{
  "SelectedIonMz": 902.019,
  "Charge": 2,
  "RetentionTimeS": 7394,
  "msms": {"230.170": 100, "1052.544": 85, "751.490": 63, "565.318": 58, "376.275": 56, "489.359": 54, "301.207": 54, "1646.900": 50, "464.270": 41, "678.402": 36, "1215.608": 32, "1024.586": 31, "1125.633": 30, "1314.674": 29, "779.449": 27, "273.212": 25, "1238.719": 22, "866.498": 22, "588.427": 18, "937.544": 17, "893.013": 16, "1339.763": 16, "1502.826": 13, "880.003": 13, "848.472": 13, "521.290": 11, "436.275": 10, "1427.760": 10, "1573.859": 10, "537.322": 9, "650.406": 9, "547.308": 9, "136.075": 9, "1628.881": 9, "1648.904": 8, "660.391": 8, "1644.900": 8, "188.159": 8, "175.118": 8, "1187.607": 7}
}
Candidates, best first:
1. (+229.16)-AYTLTSADYVLK(+229.16) (very high, 99%)
Mods: a TMT 6/10/11-plex tag on the N-terminus and a TMT 6/10/11-plex tag on K12
Explained intensity: 85%
Cleavages seen: 9 of 11
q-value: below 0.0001
From protein: renin (REN, A0ABI7Z074)
Position in protein: 343-354
Neutral mass: 1802.023 Da
Residues the ladder does not order: S6-D8
Peak labels: 136.075 -> imm. Y; 230.170 -> whole tag; 273.212 -> a1; 301.207 -> b1; 376.275 -> y1; 436.275 -> a2; 464.270 -> b2; 489.359 -> y2; 537.322 -> a3; 547.308 -> b3-H2O; 565.318 -> b3; 588.427 -> y3; 650.406 -> a4; 660.391 -> b4-H2O; 678.402 -> b4; 751.490 -> y4; 779.449 -> b5; 848.472 -> b6-H2O; 893.013 -> p-H2O++; 1024.586 -> y7; 1052.544 -> b8; 1125.633 -> y8; 1187.607 -> a9; 1215.608 -> b9; 1238.719 -> y9; 1314.674 -> b10; 1339.763 -> y10; 1427.760 -> b11; 1502.826 -> y11

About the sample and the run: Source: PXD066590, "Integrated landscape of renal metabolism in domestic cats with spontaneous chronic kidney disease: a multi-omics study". Taxonomy: Felis catus. Sample details: material: kidney cortex. Digestion protease: trypsin. MS/MS acquired on Orbitrap Fusion Lumos.